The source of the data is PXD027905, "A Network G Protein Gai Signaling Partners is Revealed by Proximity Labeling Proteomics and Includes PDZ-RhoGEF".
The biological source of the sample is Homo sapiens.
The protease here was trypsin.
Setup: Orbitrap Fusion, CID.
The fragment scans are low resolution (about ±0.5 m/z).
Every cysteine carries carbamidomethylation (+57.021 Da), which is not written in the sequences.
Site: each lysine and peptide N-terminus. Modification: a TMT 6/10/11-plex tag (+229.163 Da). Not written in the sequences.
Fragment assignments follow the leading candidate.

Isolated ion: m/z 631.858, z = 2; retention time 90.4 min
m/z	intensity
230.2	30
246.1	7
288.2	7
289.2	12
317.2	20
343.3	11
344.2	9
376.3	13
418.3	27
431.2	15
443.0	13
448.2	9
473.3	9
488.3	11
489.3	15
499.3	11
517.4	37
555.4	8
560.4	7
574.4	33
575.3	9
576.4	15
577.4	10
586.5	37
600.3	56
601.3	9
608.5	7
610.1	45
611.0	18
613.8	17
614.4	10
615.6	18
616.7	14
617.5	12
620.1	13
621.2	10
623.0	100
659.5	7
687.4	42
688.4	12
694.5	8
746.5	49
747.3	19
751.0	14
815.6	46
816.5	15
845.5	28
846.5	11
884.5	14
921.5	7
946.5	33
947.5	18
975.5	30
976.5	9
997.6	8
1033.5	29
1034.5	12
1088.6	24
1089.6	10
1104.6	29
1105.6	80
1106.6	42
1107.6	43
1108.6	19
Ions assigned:
y2 +LR 288.2
y3 +C 448.2
y4 +Q 576.4
y6 +GL 746.5
y7 +V 845.5
y8 +T 946.5
b1 +S 317.2
b2 +T 418.3
b3 +V 517.4
b4 +G 574.4
b5 +L 687.4
b6 +Q 815.6
b7 +C 975.5
b8 +L 1088.6
y3-NH3 431.2
b3-H2O 499.3
a1 289.2
a3 489.3
a5 659.5
prec-H2O(2+) 623.0
b4 M+1 575.3
b5 M+1 688.4
y6 M+1 747.3
b6 M+1 816.5
y7 M+1 846.5
y8 M+1 947.5
b7 M+1 976.5
b8 M+1 1089.6
Putative IDs:
  STVGLQCLR (confidence 99%)
Chemical formula: C50[13C]4H96N15[15N]O16S
Backbone bonds with an ion: 8 of 8
Precursor neutral mass: 1261.701 Da
Residues the ladder does not order: none